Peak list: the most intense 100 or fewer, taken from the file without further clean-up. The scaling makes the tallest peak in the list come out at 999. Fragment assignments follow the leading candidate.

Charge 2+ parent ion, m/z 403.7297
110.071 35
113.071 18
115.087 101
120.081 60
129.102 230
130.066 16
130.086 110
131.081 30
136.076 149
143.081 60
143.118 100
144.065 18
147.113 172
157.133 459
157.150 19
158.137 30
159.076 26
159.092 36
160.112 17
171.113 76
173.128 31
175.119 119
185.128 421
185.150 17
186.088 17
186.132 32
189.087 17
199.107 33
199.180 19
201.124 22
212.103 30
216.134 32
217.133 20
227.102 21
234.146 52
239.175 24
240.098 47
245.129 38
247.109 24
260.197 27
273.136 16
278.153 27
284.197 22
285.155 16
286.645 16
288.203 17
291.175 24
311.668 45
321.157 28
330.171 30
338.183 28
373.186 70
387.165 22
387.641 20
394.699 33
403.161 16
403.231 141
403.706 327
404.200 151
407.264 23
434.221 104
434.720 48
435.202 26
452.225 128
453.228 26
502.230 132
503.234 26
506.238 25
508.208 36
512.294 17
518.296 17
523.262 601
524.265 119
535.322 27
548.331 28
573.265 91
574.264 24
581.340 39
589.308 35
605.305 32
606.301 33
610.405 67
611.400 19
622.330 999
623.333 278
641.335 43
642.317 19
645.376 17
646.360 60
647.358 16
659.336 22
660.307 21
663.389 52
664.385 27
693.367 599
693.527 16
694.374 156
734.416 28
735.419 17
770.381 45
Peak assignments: 175.119 = y1 +R, 338.183 = y2 +Y, 452.225 = y3 +N, 523.262 = y4 +A, 622.330 = y5 +V, 311.668 = y5++, 693.367 = y6 +A, 185.128 = b2 +LA, 284.197 = b3 +V, 321.157 = y2-NH3, 435.202 = y3-NH3, 506.238 = y4-NH3, 605.305 = y5-NH3, 157.133 = a2, 143.118 = int AV-CO, 171.113 = int AV, 186.088 = int AN, 285.155 = int VAN, 136.076 = Imm-Y, 158.137 = a2 isotope, 186.132 = b2 isotope, 453.228 = y3 isotope, 524.265 = y4 isotope, 623.333 = y5 isotope, 694.374 = y6 isotope
Matches:
* LAVANYR 0.99
Mods: none
Precursor error: +0.3 ppm
Share of listed intensity explained: 57%
Specificity: one end was not made by the enzyme
Stretches of unproven order: none

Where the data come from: Organism: Scophthalmus maximus. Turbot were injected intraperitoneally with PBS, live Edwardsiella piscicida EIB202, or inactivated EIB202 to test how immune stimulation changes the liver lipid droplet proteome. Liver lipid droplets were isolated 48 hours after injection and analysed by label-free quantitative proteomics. Sample conditions: material: liver lipid droplets; time: 48 hours post-injection; treatment: PBS injection (control). Cleaved with trypsin. Fragmentation: HCD; instrument: Q Exactive HF.